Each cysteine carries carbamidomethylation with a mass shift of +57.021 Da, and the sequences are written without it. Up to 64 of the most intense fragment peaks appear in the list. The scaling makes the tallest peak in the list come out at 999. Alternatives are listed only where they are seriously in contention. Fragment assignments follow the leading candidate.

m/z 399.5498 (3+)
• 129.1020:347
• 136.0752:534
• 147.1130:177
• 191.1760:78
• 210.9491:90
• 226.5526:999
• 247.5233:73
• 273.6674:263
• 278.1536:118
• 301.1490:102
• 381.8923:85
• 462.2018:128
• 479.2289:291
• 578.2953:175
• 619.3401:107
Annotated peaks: {"136.0752": "imm. Y", "129.1020": "y1-H2O", "479.2289": "y4", "147.1130": "y1", "578.2953": "y5", "462.2018": "y4-NH3", "278.1536": "y2", "619.3401": "b5", "301.1490": "VNS internal"}
ID: VKDIYVNSMK, fairly confident
Formula: C53H89N13O16S | Mass error: +0.4 ppm | Bond coverage: 4 of 9 | Protein's organism: Fervidobacterium pennivorans | Observed mass: 1195.628 Da

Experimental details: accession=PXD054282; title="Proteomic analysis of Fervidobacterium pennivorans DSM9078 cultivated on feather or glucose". Taxonomy: Fervidobacterium pennivorans DSM 9078. Sample details: strain: DSM 9078; genome: CP003260. Peptides were generated by digestion with trypsin. Data were collected on Orbitrap Exploris 480.